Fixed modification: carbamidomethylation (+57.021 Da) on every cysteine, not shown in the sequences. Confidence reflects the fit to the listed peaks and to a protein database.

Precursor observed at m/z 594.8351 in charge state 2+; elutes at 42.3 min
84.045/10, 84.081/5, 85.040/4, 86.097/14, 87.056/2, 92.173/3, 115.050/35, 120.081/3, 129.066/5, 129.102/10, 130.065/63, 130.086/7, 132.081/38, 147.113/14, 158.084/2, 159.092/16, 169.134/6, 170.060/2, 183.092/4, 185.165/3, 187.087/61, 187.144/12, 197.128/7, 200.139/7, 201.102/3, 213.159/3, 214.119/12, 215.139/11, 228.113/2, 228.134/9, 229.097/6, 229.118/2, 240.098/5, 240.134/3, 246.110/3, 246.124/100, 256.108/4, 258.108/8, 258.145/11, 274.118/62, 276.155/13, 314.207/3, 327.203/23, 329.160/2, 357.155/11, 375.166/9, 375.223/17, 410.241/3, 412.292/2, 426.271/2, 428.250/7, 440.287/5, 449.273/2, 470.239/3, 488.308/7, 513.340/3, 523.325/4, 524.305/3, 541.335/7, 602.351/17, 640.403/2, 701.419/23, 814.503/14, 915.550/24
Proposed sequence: SWTLVNIVEK - high, 99%
Cleavages seen: 8 of 9
From protein: Small ribosomal subunit protein uS17 (rpsQ, B6EPT4)
Location: 72-81
Order not shown by the fragments: S1-W2
Annotated peaks:
ion	m/z
imm E-H2O	84.045
imm K-NH3	84.081
imm L/I	86.097
imm N	87.056
y(1)-H2O	129.102
y(1)-NH3	130.086
y(1)	147.113
imm W	159.092
internal LV-CO	185.165
internal TL-CO	187.144
internal TL-H2O	197.128
internal NI-CO	200.139
internal LV	213.159
internal VN	214.119
internal TL	215.139
internal NI	228.134
internal VE	229.118
a(2)	246.124
b(2)-H2O	256.108
y(2)-H2O	258.145
b(2)	274.118
y(2)	276.155
internal TLV	314.207
internal LVN	327.203
b(3)-H2O	357.155
b(3)	375.166
y(3)	375.223
internal VNIV	426.271
internal TLVN	428.250
internal LVNI	440.287
y(8)-H2O^2	449.273
b(4)-H2O	470.239
y(4)	488.308
y(5)	602.351
y(6)	701.419
y(7)	814.503
y(8)	915.550

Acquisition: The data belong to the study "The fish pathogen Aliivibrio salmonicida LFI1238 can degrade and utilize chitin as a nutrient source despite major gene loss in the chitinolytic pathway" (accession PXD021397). The biological material was derived from Aliivibrio salmonicida LFI1238. Conditions of this sample: strain: LFI1238; medium: minimal medium with 1% beta-chitin as sole carbon source; time: mid-exponential phase. Proteins were subjected to digestion with trypsin. Acquisition: HCD on Q Exactive.